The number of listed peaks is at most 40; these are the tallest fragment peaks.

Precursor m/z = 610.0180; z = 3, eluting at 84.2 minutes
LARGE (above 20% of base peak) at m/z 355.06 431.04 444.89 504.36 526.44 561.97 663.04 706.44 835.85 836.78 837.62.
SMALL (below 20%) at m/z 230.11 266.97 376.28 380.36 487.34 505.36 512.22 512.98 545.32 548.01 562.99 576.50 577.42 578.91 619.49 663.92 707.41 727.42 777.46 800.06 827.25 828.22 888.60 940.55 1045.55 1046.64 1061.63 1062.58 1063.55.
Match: [+229.1629]-K[+229.1629]ATEYASDQK[+229.1629] - confident, 99%
Elemental formula: C72[13C]12H137N16[15N]3O25
Theoretical neutral mass: 1827.0347 Da
Share of listed intensity explained: 50%
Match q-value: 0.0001
From protein: Nebulin (Neb, A0A571BF58)
Residues: 2189-2198
Organism: Mus musculus
Precursor neutral mass: 1827.032 Da
Fragment assignments: y1 376.28; b3(2+) or y5-H2O(2+) 380.36; b4(2+) 444.89; y2-NH3 487.34; y2 504.36; y2 13C 505.36; b5(2+) 526.44; b6(2+) 561.97; y3 619.49; b8(2+) 663.04; y4 706.44; y4 13C 707.41; y5 777.46; b4 888.60; y6 940.55

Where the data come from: The sample was obtained from Mus musculus. Conditions of this sample: strain: C57BL/6 background; material: tibialis anterior muscle; health: mixed: healthy and Duchenne muscular dystrophy models; time: 80 weeks of age; multiplexed genotypes: wild type, mdx, mdx52 (3 mice each). Protease used: trypsin. Spectra from Q Exactive, fragmentation method CID. Expect fragment mass errors of up to 0.5 m/z.